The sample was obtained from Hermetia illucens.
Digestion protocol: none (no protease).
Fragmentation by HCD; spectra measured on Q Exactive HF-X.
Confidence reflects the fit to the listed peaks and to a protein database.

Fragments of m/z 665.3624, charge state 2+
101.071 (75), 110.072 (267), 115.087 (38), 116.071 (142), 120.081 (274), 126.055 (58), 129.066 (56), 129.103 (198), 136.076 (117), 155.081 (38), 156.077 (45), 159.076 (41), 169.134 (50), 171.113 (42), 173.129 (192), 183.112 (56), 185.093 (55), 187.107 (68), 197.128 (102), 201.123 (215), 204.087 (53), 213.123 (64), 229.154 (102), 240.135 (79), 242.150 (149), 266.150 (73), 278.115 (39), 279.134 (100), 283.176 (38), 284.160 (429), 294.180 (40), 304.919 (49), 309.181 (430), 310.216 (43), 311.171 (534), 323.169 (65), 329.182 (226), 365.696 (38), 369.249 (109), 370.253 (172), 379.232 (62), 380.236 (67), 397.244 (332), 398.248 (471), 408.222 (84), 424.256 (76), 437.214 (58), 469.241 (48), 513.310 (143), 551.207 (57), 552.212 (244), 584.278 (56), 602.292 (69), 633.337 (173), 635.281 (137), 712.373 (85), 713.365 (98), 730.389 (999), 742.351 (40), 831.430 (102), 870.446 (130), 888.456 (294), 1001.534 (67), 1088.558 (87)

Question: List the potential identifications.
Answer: GAISIGTPPQNFK - very high

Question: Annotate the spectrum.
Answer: 730.389 y6 | 311.171 b4-H2O | 888.456 y8 | 120.081 F immonium | 329.182 b4 | 129.103 y1-H2O | 633.337 y5 | 242.150 b3 | 870.446 y8-H2O | 831.430 y7 | 713.365 y6-NH3 | 1088.558 y10 | 408.222 y3 | 424.256 b5-H2O | 101.071 a2 | 1001.534 y9 | 323.169 internal PPQ | 437.214 internal PPQN | 584.278 internal PPQNF | 129.066 b2 | 294.180 y2 | 365.696 y6^2

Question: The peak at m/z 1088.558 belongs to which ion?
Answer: m/z 1088.558 = y10; the last 10 residues (SIGTPPQNFK), charge 1+.